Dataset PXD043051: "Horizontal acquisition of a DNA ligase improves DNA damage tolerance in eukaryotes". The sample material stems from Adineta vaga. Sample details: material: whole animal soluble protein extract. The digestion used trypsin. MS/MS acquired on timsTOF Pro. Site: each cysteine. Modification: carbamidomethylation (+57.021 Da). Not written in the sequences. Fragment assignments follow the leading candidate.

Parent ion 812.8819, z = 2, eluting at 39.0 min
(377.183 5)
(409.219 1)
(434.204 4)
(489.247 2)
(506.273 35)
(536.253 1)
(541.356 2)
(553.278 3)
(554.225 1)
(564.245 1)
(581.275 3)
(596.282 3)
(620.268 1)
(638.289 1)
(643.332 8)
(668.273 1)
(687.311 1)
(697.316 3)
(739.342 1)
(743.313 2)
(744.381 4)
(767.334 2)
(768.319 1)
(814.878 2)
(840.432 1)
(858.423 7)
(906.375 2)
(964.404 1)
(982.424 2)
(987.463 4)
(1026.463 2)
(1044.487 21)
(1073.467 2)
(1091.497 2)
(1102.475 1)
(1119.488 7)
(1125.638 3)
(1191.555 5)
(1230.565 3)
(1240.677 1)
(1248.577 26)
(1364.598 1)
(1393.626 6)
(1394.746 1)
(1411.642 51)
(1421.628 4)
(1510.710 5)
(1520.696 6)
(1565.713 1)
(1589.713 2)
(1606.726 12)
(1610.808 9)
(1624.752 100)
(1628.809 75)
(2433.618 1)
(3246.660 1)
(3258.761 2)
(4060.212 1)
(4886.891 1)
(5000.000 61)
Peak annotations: {"409.219": "y(3)+", "506.273": "y(4)+", "643.332": "y(5)+", "744.381": "y(6)+", "858.423": "y(7)+", "987.463": "y(8)+", "1044.487": "y(9)+", "1191.555": "y(10)+", "596.282": "y(10)++", "1248.577": "y(11)+", "1411.642": "y(12)+", "1510.710": "y(13)+", "377.183": "b(3)+", "434.204": "b(4)+", "581.275": "b(5)+", "638.289": "b(6)+", "767.334": "b(7)+", "982.424": "b(9)+", "1119.488": "b(10)+", "489.247": "y(4)-NH3+", "1230.565": "y(11)-H2O+", "1393.626": "y(12)-H2O+", "697.316": "y(12)-H2O++", "564.245": "b(5)-NH3+", "553.278": "a(5)+", "739.342": "a(7)+", "1091.497": "a(10)+", "1624.752": "parent+"}
Peptide candidates:
- NVYGFGENTHPSFR	high, 99%
PTMs: none | Formula: C73H101N21O22 | Theoretical neutral mass: 1623.7430 Da | Explained intensity: 61% | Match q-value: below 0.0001 | Observed mass: 1623.749 Da | Order not shown by the fragments: S12-R14